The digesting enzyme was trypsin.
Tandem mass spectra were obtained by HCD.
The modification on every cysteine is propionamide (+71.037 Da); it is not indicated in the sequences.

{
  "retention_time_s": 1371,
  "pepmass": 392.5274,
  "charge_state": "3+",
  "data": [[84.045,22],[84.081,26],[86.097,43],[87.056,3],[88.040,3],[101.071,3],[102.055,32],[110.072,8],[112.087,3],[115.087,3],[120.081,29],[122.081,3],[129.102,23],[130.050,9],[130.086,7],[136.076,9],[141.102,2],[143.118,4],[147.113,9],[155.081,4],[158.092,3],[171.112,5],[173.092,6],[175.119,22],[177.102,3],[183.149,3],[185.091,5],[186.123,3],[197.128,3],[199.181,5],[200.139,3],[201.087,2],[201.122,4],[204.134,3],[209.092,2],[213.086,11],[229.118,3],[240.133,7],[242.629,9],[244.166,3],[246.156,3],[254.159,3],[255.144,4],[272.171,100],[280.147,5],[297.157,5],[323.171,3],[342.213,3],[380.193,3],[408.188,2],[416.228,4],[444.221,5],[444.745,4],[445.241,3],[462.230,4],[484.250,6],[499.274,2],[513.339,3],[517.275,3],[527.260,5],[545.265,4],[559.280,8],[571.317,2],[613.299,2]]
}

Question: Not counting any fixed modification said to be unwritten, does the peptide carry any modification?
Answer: None to report.

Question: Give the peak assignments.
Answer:
- y(1) +R, 175.119
- y(2) +P, 272.171
- y(4) +PD, 484.250
- y(4)(2+), 242.629
- y(5) +E, 613.299
- b(4), 462.230
- y(1)-17, 158.092
- y(2)-18, 254.159
- y(2)-17, 255.144
- b(2)-18, 240.133
- b(3)-18, 297.157
- b(4)-18, 444.221
- b(5)-18, 545.265
- a(1), 102.055
- internal PD-28, 185.091
- internal KG, 186.123
- internal PD, 213.086
- immonium E-18, 84.045
- immonium K-17, 84.081
- immonium D, 88.040
- immonium R-17, 112.087
- immonium F, 120.081

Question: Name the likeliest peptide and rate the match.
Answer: EKGFTEPDPR (secure, 99%)

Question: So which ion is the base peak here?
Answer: m/z 272.171 is y(2): the last 2 residues (PR), charge 1+.